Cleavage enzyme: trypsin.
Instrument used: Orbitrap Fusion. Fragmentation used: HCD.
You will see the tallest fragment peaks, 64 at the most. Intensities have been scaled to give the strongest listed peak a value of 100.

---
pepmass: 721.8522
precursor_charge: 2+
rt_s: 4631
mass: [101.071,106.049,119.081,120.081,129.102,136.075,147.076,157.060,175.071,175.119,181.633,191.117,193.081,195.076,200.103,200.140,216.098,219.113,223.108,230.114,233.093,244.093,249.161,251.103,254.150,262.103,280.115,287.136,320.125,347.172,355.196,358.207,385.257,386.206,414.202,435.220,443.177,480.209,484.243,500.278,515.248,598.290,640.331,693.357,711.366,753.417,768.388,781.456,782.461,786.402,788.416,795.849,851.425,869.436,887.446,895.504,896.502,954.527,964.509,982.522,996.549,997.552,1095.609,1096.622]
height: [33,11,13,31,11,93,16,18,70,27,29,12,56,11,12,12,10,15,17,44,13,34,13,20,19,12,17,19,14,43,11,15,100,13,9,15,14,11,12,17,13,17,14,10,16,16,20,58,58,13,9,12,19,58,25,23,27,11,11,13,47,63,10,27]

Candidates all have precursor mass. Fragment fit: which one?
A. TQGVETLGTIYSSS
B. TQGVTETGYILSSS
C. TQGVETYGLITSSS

Best fit: A
b and y ions that find a matching peak: 10 for A, 6 for B and 7 for C.

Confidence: 99%
Matched peaks: 101.071 (imm. Q), 106.049 (y_1), 136.075 (imm. Y), 175.071 (y_2-H2O), 193.081 (y_2), 230.114 (b_2), 262.103 (y_3-H2O), 280.115 (y_3), 287.136 (b_3), 358.207 (a_4), 386.206 (b_4), 414.202 (QGVE internal), 443.177 (y_4), 515.248 (b_5), 598.290 (b_6-H2O), 711.366 (b_7-H2O), 768.388 (b_8-H2O), 786.402 (b_8), 869.436 (b_9-H2O), 887.446 (b_9), 982.522 (b_10-H2O)